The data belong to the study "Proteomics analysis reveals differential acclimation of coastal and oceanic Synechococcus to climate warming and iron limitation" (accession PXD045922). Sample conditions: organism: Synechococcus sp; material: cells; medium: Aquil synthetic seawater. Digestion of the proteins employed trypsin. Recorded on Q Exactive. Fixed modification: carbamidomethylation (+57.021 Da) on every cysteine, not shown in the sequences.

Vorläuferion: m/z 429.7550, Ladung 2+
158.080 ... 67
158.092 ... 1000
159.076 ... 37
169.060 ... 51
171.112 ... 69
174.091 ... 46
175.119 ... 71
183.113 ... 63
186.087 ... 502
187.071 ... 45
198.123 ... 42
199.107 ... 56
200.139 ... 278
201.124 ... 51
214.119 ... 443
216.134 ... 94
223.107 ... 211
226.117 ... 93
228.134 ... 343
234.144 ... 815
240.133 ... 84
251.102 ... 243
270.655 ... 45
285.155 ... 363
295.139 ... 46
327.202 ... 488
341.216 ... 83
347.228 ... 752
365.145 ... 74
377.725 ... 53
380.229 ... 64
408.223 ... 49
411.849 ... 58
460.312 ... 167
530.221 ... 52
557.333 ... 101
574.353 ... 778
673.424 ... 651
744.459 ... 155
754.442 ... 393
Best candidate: NAVNILSK (0.50) or NAVNLLSK (0.50)
The sequence fits with Ile and with Leu.
Fragment assignments (best match):
ion	m/z
a2	158.092
b2-NH3	169.060
internal AV	171.112
internal LS-H2O	183.113
b2	186.087
internal NI-CO	200.139
internal LS	201.124
internal VN	214.119
y2-H2O	216.134
internal NI	228.134
y2	234.144
b3	285.155
internal VNI	327.202
internal NIL	341.216
y3	347.228
y4	460.312
y5-NH3	557.333
y5	574.353
y6	673.424
y7	744.459